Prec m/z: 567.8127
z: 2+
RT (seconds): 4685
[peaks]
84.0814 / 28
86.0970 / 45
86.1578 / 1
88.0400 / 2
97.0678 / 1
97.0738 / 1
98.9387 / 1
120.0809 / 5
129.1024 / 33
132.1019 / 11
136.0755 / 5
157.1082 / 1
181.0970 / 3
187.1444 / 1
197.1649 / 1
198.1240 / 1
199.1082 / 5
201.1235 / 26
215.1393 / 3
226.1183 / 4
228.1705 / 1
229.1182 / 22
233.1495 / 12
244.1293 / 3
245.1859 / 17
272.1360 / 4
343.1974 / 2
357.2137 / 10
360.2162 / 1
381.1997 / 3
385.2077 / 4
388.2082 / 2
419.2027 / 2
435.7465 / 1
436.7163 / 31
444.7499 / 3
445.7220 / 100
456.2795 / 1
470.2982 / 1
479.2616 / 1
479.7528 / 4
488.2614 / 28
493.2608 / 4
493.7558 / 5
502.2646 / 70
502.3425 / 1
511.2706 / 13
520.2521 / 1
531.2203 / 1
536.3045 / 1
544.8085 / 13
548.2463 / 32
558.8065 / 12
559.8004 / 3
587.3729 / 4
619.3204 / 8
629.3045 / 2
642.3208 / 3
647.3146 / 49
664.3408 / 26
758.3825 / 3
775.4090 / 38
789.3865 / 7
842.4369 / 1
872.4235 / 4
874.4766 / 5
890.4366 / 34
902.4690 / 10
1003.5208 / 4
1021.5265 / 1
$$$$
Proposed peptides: {"RDFEVKDLL": "99%"}
Precursor error: +2.4 ppm
Bond coverage: 7 of 8
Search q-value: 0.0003
Protein match: Cyclin-G1 (CCNG1, P51959)
Location: 52-60
Species: Homo sapiens
Marked peaks:
132.1019	y1
245.1859	y2
360.2162	y3
587.3729	y5
272.1360	b2
419.2027	b3
548.2463	b4
647.3146	b5
775.4090	b6
388.2082	b6++
890.4366	b7
445.7220	b7++
1003.5208	b8
502.2646	b8++
470.2982	y4-H2O
531.2203	b4-NH3
629.3045	b5-H2O
758.3825	b6-NH3
872.4235	b7-H2O
436.7163	b7-H2O++
493.2608	b8-H2O++
493.7558	b8-NH3++
520.2521	a4
619.3204	a5
558.8065	parent-H2O++
201.1235	EV-CO internal
228.1705	VK internal
229.1182	EV internal
244.1293	KD internal
343.1974	VKD internal
357.2137	EVK internal
456.2795	VKDL internal
84.0814	imm K-NH3
86.0970	imm L/I
88.0400	imm D
120.0809	imm F

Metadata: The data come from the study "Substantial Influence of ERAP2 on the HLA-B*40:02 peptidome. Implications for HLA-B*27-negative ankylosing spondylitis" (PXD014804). Sample: Homo sapiens. Experimental condition: strain: HMy2.C1R transfected with HLA-B*40:02; material: B lymphoblastoid cells; extract: HLA class I-bound peptides (W6/32 immunoaffinity, acid elution). No protease was added before measurement. Fragmentation: HCD; instrument: Q Exactive.